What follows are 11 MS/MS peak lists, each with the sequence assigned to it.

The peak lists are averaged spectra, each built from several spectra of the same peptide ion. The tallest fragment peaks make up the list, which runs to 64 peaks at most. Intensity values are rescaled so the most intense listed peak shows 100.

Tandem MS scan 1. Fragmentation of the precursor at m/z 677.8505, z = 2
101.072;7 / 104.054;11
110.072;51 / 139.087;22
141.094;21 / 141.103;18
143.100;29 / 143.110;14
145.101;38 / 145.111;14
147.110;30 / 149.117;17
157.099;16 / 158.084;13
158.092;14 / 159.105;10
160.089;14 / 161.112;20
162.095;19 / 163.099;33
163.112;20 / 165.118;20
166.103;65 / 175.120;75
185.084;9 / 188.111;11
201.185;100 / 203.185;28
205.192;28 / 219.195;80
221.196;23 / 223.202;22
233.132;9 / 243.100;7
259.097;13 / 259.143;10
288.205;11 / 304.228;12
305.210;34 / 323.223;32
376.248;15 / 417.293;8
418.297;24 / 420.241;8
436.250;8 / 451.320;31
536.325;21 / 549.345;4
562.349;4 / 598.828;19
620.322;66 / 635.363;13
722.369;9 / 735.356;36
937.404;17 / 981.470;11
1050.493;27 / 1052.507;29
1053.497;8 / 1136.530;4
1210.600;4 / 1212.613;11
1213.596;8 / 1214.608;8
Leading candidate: [+304.2054]-ISDN[+0.9840]GVGMTR
Conf.: fairly high
Close rivals: none
Calculated mass: 1353.6865 Da | Share of listed intensity explained: 20%
Annotation: {"Imm-M": 104.054, "y(1)-NH3": 158.092, "y(1)": 175.120, "y(2)-NH3": 259.143, "tag ion": 305.210, "b(1)": 418.297, "y(6)": 620.322, "b(4)": 735.356, "y(9)": 937.404}

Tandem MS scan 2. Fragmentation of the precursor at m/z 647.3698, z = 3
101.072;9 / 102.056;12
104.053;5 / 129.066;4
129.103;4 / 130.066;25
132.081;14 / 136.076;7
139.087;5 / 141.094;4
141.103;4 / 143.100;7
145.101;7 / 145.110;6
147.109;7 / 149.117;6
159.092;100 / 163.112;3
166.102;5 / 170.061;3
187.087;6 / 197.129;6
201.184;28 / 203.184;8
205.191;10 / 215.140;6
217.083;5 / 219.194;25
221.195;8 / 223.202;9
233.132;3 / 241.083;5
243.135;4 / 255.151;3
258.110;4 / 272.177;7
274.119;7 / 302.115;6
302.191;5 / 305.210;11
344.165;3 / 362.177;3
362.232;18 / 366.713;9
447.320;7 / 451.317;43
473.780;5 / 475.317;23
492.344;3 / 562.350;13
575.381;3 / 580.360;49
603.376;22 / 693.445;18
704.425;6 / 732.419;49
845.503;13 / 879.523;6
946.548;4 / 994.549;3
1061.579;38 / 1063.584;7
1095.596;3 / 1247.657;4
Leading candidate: [+304.2054]-GLQEITDWIEK[+304.2054]
Conf.: high
Close rivals: none
Calculated mass: 1939.0876 Da | Share of listed intensity explained: 65%
Annotation: {"Imm-Q": 101.072, "Imm-E": 102.056, "Imm-W": 159.092, "IT-H2O internal": 197.129, "IT internal": 215.140, "TD internal": 217.083, "EI internal": 243.135, "QE internal": 258.110, "DW-CO internal": 274.119, "DW internal": 302.115, "tag ion": 305.210, "b(1)": 362.232, "a(2)": 447.320, "y(1)": 451.317, "b(2)": 475.317, "y(2)-H2O": 562.350, "a(3)": 575.381, "y(2)": 580.360, "b(3)": 603.376, "y(3)": 693.445, "a(4)": 704.425, "b(4)": 732.419, "b(5)": 845.503, "y(4)": 879.523, "b(6)": 946.548, "y(5)": 994.549, "b(7)": 1061.579, "y(6)": 1095.596, "b(8)": 1247.657}

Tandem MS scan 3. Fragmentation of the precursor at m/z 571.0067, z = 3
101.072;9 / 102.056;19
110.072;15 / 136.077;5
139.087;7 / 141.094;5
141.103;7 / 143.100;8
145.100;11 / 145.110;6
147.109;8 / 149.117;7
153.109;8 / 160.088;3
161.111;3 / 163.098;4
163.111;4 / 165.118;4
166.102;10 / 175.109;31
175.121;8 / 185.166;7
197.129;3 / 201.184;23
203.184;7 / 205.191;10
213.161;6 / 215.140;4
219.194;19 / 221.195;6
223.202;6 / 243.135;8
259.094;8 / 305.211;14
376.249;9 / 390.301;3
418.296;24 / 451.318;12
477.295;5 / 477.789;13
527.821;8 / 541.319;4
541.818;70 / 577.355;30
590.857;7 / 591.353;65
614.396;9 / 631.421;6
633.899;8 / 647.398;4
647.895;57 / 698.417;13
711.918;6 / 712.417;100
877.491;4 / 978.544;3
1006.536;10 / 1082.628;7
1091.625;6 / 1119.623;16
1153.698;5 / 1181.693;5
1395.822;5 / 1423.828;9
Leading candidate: [+304.2054]-IGRPPEQVLEIVG
Conf.: high
Close rivals: none
Calculated mass: 1709.9983 Da | Share of listed intensity explained: 58%
Annotation: {"Imm-Q": 101.072, "Imm-E": 102.056, "y(2)": 175.109, "VL-CO internal": 185.166, "VL internal": 213.161, "LE-CO internal": 215.140, "LE internal": 243.135, "tag ion": 305.211, "a(1)": 390.301, "b(1)": 418.296, "b(6)^2+": 477.789, "b(7)^2+": 541.818, "b(8)^2+": 591.353, "b(3)-NH3": 614.396, "b(3)": 631.421, "b(9)^2+": 647.895, "b(10)^2+": 712.417, "b(7)": 1082.628, "a(8)": 1153.698, "b(8)": 1181.693, "a(10)": 1395.822, "b(10)": 1423.828}

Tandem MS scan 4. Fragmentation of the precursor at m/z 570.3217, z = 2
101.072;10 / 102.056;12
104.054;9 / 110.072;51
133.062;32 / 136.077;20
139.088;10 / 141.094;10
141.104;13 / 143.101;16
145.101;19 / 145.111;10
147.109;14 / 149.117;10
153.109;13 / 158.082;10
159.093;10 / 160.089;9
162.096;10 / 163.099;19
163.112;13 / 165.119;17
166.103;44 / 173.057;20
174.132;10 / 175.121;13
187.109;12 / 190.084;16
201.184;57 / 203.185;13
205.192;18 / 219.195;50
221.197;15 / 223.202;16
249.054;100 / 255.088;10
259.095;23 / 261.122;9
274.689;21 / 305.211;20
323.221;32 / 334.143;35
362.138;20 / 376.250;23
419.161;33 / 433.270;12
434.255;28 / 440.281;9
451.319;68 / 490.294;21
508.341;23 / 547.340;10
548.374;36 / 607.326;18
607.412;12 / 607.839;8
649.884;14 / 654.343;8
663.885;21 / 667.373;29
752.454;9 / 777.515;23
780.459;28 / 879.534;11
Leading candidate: [+304.2054]-AFSGIVAGN
Conf.: fairly high
Close rivals: none
Calculated mass: 1138.6289 Da | Share of listed intensity explained: 14%
Annotation: {"y(1)": 133.062, "y(2)-NH3": 173.057, "y(2)": 190.084, "y(3)": 261.122, "tag ion": 305.211, "b(1)": 376.250, "b(4)": 667.373, "b(5)": 780.459, "b(6)": 879.534}

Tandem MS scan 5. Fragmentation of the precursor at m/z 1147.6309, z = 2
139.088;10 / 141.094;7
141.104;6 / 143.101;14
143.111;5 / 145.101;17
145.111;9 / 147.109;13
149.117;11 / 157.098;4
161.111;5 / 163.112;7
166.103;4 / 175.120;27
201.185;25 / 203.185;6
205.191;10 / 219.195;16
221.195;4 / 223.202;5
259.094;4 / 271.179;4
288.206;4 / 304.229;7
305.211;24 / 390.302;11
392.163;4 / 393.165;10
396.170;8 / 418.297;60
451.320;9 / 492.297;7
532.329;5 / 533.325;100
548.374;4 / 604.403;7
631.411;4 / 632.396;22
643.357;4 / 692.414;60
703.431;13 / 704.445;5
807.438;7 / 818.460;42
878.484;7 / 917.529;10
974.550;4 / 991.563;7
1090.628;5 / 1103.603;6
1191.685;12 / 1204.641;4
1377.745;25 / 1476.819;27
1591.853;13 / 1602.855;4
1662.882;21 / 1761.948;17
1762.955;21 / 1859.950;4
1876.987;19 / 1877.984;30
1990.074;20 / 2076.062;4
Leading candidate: [+304.2054]-IDVADVGETVLADTVGFIR
Conf.: high
Close rivals: none
Calculated mass: 2293.2472 Da | Share of listed intensity explained: 71%
Annotation: {"VG internal": 157.098, "y(1)": 175.120, "y(2)-NH3": 271.179, "y(2)": 288.206, "tag ion": 305.211, "a(1)": 390.302, "b(1)": 418.297, "y(4)": 492.297, "b(2)": 533.325, "a(3)": 604.403, "b(3)": 632.396, "y(6)": 692.414, "b(4)": 703.431, "b(4) isotope": 704.445, "y(7)": 807.438, "b(5)": 818.460, "y(8)": 878.484, "b(6)": 917.529, "b(7)": 974.550, "y(9)": 991.563, "y(10)": 1090.628, "b(8)": 1103.603, "y(11)": 1191.685, "b(9)": 1204.641, "y(13)": 1377.745, "y(14)": 1476.819, "y(15)": 1591.853, "b(13)": 1602.855, "y(16)": 1662.882, "y(17)": 1761.948, "y(17) isotope": 1762.955, "y(18)": 1876.987, "y(18) isotope": 1877.984}

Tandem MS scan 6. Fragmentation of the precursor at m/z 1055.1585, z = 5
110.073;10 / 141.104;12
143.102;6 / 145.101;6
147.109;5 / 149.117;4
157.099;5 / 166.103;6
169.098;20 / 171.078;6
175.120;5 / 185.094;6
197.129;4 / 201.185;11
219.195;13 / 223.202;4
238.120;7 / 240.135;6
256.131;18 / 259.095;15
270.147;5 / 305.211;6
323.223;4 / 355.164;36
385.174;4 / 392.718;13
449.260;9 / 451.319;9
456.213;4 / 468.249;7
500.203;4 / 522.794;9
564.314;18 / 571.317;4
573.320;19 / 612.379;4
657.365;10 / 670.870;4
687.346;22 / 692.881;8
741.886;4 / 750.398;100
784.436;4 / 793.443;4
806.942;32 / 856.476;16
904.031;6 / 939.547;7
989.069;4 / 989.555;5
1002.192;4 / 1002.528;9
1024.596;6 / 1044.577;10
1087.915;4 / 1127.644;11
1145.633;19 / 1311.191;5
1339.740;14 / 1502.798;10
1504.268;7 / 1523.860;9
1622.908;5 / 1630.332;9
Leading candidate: [+304.2054]-GLHGDLFTPAADLVLTSPASPATDDAEQEAVAALVALGYK[+304.2054]PQEASR
Conf.: fairly high
Close rivals: none
Calculated mass: 5270.7561 Da | Share of listed intensity explained: 79%
Annotation: {"Imm-H": 110.073, "PA-CO internal": 141.104, "SP-CO internal": 157.099, "PA internal": 169.098, "y(1)": 175.120, "SP internal": 185.094, "SPA-H2O internal": 238.120, "PAA internal": 240.135, "SPA internal": 256.131, "TPA internal": 270.147, "tag ion": 305.211, "PQE internal": 355.164, "PATD internal": 385.174, "b(5)^2+": 392.718, "b(6)^2+": 449.260, "PAADL internal": 468.249, "PATDD internal": 500.203, "b(7)^2+": 522.794, "b(8)-H2O^2+": 564.314, "b(8)^2+": 573.320, "b(3)": 612.379, "b(10)^2+": 657.365, "y(6)": 687.346, "b(11)^2+": 692.881, "b(12)^2+": 750.398, "b(5)": 784.436, "b(13)^2+": 806.942, "b(14)^2+": 856.476, "y(14)^2+": 904.031, "y(15)^2+": 939.547, "y(16)^2+": 989.069, "y(16)^2+ isotope": 989.555, "y(26)^3+": 1002.192, "y(26)^3+ isotope": 1002.528, "y(17)^2+": 1024.596, "b(7)": 1044.577, "b(8)": 1145.633, "y(9)": 1339.740, "y(26)^2+": 1502.798, "y(11)": 1523.860, "y(12)": 1622.908, "y(29)^2+": 1630.332}

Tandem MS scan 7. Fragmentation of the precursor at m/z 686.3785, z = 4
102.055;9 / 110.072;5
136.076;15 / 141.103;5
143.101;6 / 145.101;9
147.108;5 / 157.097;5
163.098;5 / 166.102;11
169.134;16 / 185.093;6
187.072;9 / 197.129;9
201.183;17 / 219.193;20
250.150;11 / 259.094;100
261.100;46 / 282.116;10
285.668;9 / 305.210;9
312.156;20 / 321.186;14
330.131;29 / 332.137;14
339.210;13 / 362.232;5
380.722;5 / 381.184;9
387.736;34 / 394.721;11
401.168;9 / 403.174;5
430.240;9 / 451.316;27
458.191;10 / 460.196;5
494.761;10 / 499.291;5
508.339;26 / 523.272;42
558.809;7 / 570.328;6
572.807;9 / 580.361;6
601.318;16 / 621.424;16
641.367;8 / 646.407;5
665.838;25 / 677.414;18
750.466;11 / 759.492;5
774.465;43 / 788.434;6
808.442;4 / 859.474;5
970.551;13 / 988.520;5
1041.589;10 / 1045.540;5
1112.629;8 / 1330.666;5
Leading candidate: [+304.2054]-GHAAFAEGVGEILTPVDPPEK[+304.2054]
Conf.: high
Close rivals: none
Calculated mass: 2741.4850 Da | Share of listed intensity explained: 50%
Annotation: {"Imm-E": 102.055, "Imm-H": 110.072, "GV internal": 157.097, "PV-CO internal": 169.134, "EG internal": 187.072, "PV internal": 197.129, "b(2)^2+": 250.150, "b(3)^2+": 285.668, "tag ion": 305.210, "PVD internal": 312.156, "b(4)^2+": 321.186, "y(3)^2+": 339.210, "b(1)": 362.232, "y(4)^2+": 387.736, "b(5)^2+": 394.721, "b(6)^2+": 430.240, "y(1)": 451.316, "b(7)^2+": 494.761, "b(2)": 499.291, "b(8)^2+": 523.272, "b(3)": 570.328, "b(9)^2+": 572.807, "y(2)": 580.361, "b(10)^2+": 601.318, "b(4)": 641.367, "b(11)^2+": 665.838, "y(3)": 677.414, "y(4)": 774.465, "b(5)": 788.434, "b(6)": 859.474, "y(6)-H2O": 970.551, "b(7)": 988.520, "b(8)": 1045.540, "b(11)": 1330.666}

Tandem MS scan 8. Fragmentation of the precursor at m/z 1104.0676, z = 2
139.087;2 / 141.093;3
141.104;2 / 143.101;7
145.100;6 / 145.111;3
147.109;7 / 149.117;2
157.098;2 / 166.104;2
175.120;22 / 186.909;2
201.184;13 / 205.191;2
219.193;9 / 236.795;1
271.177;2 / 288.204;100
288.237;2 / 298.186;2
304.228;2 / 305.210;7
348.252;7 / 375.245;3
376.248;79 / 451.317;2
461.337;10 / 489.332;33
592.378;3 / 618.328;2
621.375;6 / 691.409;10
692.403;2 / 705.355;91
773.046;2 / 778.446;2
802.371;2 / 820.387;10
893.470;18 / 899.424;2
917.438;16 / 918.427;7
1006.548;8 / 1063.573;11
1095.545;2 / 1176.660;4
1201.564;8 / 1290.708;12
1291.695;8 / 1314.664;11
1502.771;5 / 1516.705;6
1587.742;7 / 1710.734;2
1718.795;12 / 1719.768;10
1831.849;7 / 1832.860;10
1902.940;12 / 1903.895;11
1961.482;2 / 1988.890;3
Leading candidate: [+304.2054]-AIMASDLGLNPN[+0.9840]SAGSDIR
Conf.: high
Close rivals: none
Calculated mass: 2206.1207 Da | Share of listed intensity explained: 84%
Annotation: {"y(1)": 175.120, "y(2)-NH3": 271.177, "y(2)": 288.204, "tag ion": 305.210, "a(1)": 348.252, "b(1)": 376.248, "a(2)": 461.337, "b(2)": 489.332, "a(3)": 592.378, "y(6)": 618.328, "b(4)": 691.409, "b(4) isotope": 692.403, "y(7)": 705.355, "b(5)": 778.446, "y(8)-H2O": 802.371, "y(8)": 820.387, "b(6)": 893.470, "y(9)-H2O": 899.424, "y(9)": 917.438, "y(9) isotope": 918.427, "b(7)": 1006.548, "b(8)": 1063.573, "precursor-NH3^2+": 1095.545, "b(9)": 1176.660, "y(12)": 1201.564, "b(10)": 1290.708, "b(10) isotope": 1291.695, "y(13)": 1314.664, "b(12)": 1502.771, "y(15)": 1516.705, "y(16)": 1587.742, "y(17)": 1718.795, "y(18)": 1831.849, "y(18) isotope": 1832.860, "b(17)-NH3": 1902.940}

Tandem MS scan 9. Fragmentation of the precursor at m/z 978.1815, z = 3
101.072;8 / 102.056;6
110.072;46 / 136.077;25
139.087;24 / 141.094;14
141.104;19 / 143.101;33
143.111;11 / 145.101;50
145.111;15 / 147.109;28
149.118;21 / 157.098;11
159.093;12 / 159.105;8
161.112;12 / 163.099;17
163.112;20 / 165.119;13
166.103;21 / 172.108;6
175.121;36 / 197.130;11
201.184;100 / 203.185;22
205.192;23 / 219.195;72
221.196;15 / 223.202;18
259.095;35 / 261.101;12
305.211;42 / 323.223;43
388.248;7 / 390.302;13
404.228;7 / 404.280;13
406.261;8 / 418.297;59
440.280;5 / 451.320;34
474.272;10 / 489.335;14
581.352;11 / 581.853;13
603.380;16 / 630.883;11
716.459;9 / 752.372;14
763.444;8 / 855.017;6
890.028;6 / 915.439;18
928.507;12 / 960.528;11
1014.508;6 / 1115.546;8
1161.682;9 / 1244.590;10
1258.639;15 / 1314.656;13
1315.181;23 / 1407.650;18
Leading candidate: [+304.2054]-IANLFDK[+304.2054]DYETVYGYQTAGR
Conf.: high
Close rivals: none
Calculated mass: 2931.5228 Da | Share of listed intensity explained: 26%
Annotation: {"Imm-Q": 101.072, "Imm-E": 102.056, "Imm-Y": 136.077, "y(1)": 175.121, "tag ion": 305.211, "a(1)": 390.302, "y(4)": 404.228, "b(1)": 418.297, "b(2)": 489.335, "b(3)": 603.380, "b(4)": 716.459, "y(7)": 752.372, "b(8)^2+": 763.444, "y(8)": 915.439, "b(6)-H2O": 960.528, "y(9)": 1014.508, "y(10)": 1115.546, "y(11)": 1244.590, "y(12)": 1407.650}

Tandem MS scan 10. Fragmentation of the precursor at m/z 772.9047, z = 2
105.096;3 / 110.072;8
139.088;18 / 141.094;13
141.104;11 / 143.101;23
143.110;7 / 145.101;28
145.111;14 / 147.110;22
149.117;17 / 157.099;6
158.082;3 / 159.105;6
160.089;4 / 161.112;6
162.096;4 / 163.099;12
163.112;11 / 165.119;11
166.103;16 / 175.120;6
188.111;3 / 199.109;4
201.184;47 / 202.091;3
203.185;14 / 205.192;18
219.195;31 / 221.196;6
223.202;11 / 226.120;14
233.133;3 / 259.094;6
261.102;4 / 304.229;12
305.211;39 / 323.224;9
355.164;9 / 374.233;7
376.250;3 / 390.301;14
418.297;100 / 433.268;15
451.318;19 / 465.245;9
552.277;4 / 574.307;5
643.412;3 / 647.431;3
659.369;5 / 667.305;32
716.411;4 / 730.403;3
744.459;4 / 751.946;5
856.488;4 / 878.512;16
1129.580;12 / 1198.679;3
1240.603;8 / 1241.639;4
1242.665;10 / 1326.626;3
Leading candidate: [+304.2054]-C[+57.0215]SDPGC[+57.0215]LK[+304.2054]
Conf.: fairly high
Close rivals: none
Calculated mass: 1543.7948 Da | Share of listed intensity explained: 15%
Annotation: {"tag ion": 305.211, "y(1)": 451.318, "b(1)": 465.245, "b(2)": 552.277, "b(3)": 667.305, "y(5)": 878.512}

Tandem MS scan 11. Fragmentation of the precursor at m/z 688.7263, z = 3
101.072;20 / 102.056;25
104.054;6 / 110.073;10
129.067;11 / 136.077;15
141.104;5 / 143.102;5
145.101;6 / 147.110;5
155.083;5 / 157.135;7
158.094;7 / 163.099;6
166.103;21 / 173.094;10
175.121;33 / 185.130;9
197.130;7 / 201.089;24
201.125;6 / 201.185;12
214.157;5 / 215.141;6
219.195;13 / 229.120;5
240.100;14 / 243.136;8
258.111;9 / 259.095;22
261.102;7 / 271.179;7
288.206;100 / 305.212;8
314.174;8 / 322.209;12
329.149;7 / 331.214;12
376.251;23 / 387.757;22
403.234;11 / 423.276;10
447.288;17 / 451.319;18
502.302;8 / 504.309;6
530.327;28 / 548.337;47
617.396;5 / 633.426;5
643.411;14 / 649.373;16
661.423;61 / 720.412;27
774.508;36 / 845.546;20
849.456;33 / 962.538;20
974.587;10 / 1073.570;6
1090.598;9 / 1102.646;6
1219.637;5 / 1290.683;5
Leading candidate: [+304.2054]-AATILAEQLEAFVDLR
Conf.: high
Close rivals: none
Calculated mass: 2063.1570 Da | Share of listed intensity explained: 76%
Annotation: {"Imm-Q": 101.072, "Imm-E": 102.056, "AT-CO internal": 145.101, "AT-H2O internal": 155.083, "LA-CO internal": 157.135, "y(1)-NH3": 158.094, "AT internal": 173.094, "y(1)": 175.121, "LA internal": 185.130, "TI-H2O internal": 197.130, "AE internal": 201.089, "DL-CO internal": 201.125, "TI internal": 215.141, "DL internal": 229.120, "EQ-H2O internal": 240.100, "y(4)-NH3^2+": 243.136, "EQ internal": 258.111, "y(2)-NH3": 271.179, "y(2)": 288.206, "tag ion": 305.212, "LAE internal": 314.174, "AEQ internal": 329.149, "b(1)": 376.251, "y(3)": 403.234, "b(2)": 447.288, "y(4)": 502.302, "b(3)-H2O": 530.327, "b(3)": 548.337, "a(4)": 633.426, "b(4)-H2O": 643.411, "y(5)": 649.373, "b(4)": 661.423, "y(6)": 720.412, "b(5)": 774.508, "b(6)": 845.546, "y(7)": 849.456, "y(8)": 962.538, "b(7)": 974.587, "y(9)-NH3": 1073.570, "y(9)": 1090.598, "b(8)": 1102.646, "y(10)": 1219.637, "y(11)": 1290.683}

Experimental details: organism=Escherichia coli. MS/MS fragmentation: HCD.